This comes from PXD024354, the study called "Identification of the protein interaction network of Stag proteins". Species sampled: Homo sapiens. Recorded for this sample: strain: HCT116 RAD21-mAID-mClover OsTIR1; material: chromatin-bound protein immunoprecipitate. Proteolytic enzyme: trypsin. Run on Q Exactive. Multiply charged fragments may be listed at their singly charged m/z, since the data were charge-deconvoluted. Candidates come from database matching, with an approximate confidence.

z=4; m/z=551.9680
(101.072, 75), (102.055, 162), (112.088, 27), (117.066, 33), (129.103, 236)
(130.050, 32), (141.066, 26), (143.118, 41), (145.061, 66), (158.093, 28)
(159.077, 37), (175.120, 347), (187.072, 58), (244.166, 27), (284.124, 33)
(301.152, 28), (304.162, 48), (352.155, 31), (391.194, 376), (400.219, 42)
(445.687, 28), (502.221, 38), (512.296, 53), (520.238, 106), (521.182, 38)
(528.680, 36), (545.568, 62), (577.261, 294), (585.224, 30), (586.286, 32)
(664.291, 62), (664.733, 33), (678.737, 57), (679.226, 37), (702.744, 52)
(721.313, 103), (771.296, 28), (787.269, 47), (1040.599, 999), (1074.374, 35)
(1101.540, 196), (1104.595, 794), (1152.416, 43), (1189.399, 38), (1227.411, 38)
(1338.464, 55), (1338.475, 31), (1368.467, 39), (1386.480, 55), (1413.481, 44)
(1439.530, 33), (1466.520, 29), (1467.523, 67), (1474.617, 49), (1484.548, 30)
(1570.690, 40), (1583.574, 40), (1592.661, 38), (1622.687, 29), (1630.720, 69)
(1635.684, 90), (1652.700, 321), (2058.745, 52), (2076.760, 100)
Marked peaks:
mz,ion
175.120,y1 +R
304.162,y2 +E
391.194,y3 +S
520.238,y4 +E
577.261,y5 +G
664.291,y6 +S
721.313,y7 +G
1074.374,y10 +E[+37.9469]GE
1189.399,y11 +D
702.744,y13^2+ +SQ
2076.760,y20
301.152,b3 +KGD
400.219,b4 +V
586.286,b6 +EG
1484.548,b14
771.296,b15^2+ +G
158.093,y1-NH3
352.155,y7-H2O^2+
528.680,y10-H2O^2+
1386.480,y13-H2O
2058.745,y20-H2O
284.124,b3-NH3
1338.475,b13-NH3
1467.523,b14-NH3
101.072,imm(Q)
102.055,imm(E)
112.088,imm(R-NH3)
Peptide: KGDVEGSQSQDEGEGSGESER with a calcium ion in place of two protons (+37.947 Da); the site is not settled 0.90
Protein match: Structural maintenance of chromosomes protein 3 (SMC3, Q9UQE7)
Taxon: Homo sapiens